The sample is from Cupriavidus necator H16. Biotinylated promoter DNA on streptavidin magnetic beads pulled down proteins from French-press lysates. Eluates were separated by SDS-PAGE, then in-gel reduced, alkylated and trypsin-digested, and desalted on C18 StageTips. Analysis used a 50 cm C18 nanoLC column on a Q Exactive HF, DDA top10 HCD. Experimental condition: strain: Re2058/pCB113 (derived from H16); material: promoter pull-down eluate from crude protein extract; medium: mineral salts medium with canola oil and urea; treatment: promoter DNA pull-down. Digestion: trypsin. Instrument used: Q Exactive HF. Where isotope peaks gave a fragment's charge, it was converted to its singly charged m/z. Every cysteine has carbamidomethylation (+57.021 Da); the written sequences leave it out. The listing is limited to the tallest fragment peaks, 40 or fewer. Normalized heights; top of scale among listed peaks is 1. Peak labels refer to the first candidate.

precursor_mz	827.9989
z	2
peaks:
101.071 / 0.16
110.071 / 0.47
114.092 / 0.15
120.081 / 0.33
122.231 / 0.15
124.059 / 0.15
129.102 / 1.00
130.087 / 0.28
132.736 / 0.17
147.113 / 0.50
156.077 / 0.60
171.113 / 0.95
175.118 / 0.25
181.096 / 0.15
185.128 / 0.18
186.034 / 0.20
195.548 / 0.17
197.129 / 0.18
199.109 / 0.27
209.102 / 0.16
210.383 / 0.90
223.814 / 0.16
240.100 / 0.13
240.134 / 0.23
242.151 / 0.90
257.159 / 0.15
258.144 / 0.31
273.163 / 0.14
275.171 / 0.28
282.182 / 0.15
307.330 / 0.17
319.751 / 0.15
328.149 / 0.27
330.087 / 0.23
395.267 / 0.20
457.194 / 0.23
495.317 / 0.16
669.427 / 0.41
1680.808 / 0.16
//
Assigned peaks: y1-H2O+ (129.102), b2+ (171.113), b3+ (242.151), y1+ (147.113), y6+ (669.427), Imm-F (120.081), y2-NH3+ (258.144), y1-NH3+ (130.087), y2+ (275.171), int(PIAL) (395.267), Imm-Q (101.071), int(PIA) (282.182), y2-H2O+ (257.159)
Hits:
1. IGALNFLEKPIALQK (90%)
Mods: none; Mass error: +0.9 ppm; Explained intensity: 48%; Protein's organism: Cupriavidus necator; Order not fixed by the main ion series: I1-G2, L4-K9, P10-L13